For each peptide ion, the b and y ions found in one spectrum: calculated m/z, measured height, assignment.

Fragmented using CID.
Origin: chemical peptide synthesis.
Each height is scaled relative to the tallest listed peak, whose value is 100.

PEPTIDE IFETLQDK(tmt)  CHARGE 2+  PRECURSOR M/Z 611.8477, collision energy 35
mz 261.160 intens 13 = b2; mz 376.276 intens 31 = y1; mz 390.202 intens 10 = b3; mz 417.250 intens 2 = y5^2; mz 481.771 intens 6 = y6^2;
mz 491.250 intens 72 = b4; mz 555.306 intens 4 = y7^2; mz 619.361 intens 100 = y3; mz 732.393 intens 36 = b6; mz 833.493 intens 29 = y5;
mz 847.420 intens 10 = b7; mz 962.536 intens 14 = y6

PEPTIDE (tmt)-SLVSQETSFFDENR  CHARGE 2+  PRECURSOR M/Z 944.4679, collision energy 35
mz 289.162 intens 30 = y2; mz 317.202 intens 40 = b1; mz 418.204 intens 76 = y3; mz 430.286 intens 82 = b2; mz 457.704 intens 3 = y7^2;
mz 508.228 intens 1 = y8^2; mz 529.355 intens 84 = b3; mz 533.231 intens 12 = y4; mz 572.749 intens 2 = y9^2; mz 616.387 intens 42 = b4;
mz 680.300 intens 20 = y5; mz 744.445 intens 37 = b5; mz 827.368 intens 24 = y6; mz 873.488 intens 76 = b6; mz 914.400 intens 40 = y7;
mz 974.536 intens 28 = b7; mz 1015.448 intens 84 = y8; mz 1061.568 intens 26 = b8; mz 1144.491 intens 40 = y9; mz 1208.636 intens 26 = b9;
mz 1272.549 intens 32 = y10; mz 1355.704 intens 24 = b10; mz 1359.581 intens 100 = y11; mz 1458.650 intens 41 = y12; mz 1470.731 intens 98 = b11;
mz 1571.734 intens 23 = y13; mz 1599.774 intens 30 = b12; mz 1713.817 intens 21 = b13

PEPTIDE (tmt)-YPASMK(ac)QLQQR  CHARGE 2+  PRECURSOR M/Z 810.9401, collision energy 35
mz 303.178 intens 2 = y2; mz 393.234 intens 39 = b1; mz 431.236 intens 3 = y3; mz 475.254 intens 2 = b6^2; mz 490.286 intens 2 = b2;
mz 539.284 intens 1 = b7^2; mz 544.320 intens 3 = y4; mz 561.323 intens 4 = b3; mz 614.827 intens 8 = y10^2; mz 648.355 intens 4 = b4;
mz 672.379 intens 5 = y5; mz 779.396 intens 9 = b5; mz 842.484 intens 6 = y6; mz 949.501 intens 6 = b6; mz 973.525 intens 4 = y7;
mz 1060.557 intens 8 = y8; mz 1077.560 intens 7 = b7; mz 1131.594 intens 5 = y9; mz 1190.644 intens 5 = b8; mz 1228.647 intens 100 = y10;
mz 1318.703 intens 3 = b9; mz 1446.761 intens 3 = b10

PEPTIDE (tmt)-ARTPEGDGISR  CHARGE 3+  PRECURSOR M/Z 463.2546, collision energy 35
mz 131.579 intens 1 = y2^2; mz 175.119 intens 18 = y1; mz 188.121 intens 2 = y3^2; mz 229.158 intens 8 = b2^2; mz 262.151 intens 5 = y2;
mz 274.145 intens 2 = y5^2; mz 279.682 intens 4 = b3^2; mz 301.207 intens 4 = b1; mz 302.656 intens 1 = y6^2; mz 328.208 intens 1 = b4^2;
mz 367.177 intens 5 = y7^2; mz 375.235 intens 6 = y3; mz 392.729 intens 26 = b5^2; mz 415.704 intens 15 = y8^2; mz 421.240 intens 9 = b6^2;
mz 432.257 intens 84 = y4; mz 478.754 intens 100 = b7^2; mz 507.264 intens 21 = b8^2; mz 544.278 intens 2 = y10^2; mz 547.283 intens 7 = y5;
mz 558.356 intens 4 = b3; mz 563.806 intens 29 = b9^2; mz 604.305 intens 28 = y6; mz 607.322 intens 33 = b10^2; mz 733.348 intens 5 = y7;
mz 830.400 intens 7 = y8; mz 931.448 intens 1 = y9; mz 1013.521 intens 1 = b8

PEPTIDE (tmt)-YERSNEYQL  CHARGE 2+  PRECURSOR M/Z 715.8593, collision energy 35
mz 260.160 intens 1 = y2; mz 383.208 intens 1 = b4^2; mz 393.234 intens 7 = b1; mz 423.224 intens 2 = y3; mz 440.230 intens 9 = b5^2;
mz 504.751 intens 61 = b6^2; mz 522.276 intens 17 = b2; mz 586.283 intens 27 = b7^2; mz 650.312 intens 100 = b8^2; mz 678.377 intens 6 = b3;
mz 765.409 intens 2 = b4; mz 879.452 intens 3 = b5; mz 909.442 intens 14 = y7; mz 1008.495 intens 13 = b6; mz 1038.485 intens 8 = y8;
mz 1171.558 intens 18 = b7; mz 1299.617 intens 2 = b8

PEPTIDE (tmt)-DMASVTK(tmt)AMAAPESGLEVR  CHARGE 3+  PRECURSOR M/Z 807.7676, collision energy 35
mz 274.187 intens 12 = y2; mz 345.197 intens 11 = b1; mz 476.238 intens 6 = b2; mz 547.275 intens 8 = b3; mz 573.336 intens 4 = y5;
mz 596.344 intens 29 = b7^2; mz 631.863 intens 28 = b8^2; mz 634.307 intens 6 = b4; mz 660.367 intens 26 = y6; mz 697.383 intens 63 = b9^2;
mz 733.375 intens 87 = b5; mz 768.420 intens 100 = b11^2; mz 789.410 intens 6 = y7; mz 794.440 intens 6 = y13^2; mz 816.946 intens 2 = b12^2;
mz 834.423 intens 5 = b6; mz 844.964 intens 14 = y14^2; mz 881.468 intens 29 = b13^2; mz 886.463 intens 52 = y8; mz 894.498 intens 8 = y15^2;
mz 924.984 intens 6 = b14^2; mz 938.014 intens 15 = y16^2; mz 953.494 intens 18 = b15^2; mz 957.500 intens 23 = y9; mz 973.533 intens 12 = y17^2;
mz 1010.036 intens 16 = b16^2; mz 1028.537 intens 24 = y10; mz 1039.053 intens 26 = y18^2; mz 1074.558 intens 63 = b17^2; mz 1124.092 intens 16 = b18^2;
mz 1159.578 intens 15 = y11; mz 1191.681 intens 2 = b7; mz 1230.615 intens 12 = y12; mz 1262.718 intens 2 = b8; mz 1393.758 intens 2 = b9;
mz 1464.796 intens 3 = b10; mz 1535.833 intens 7 = b11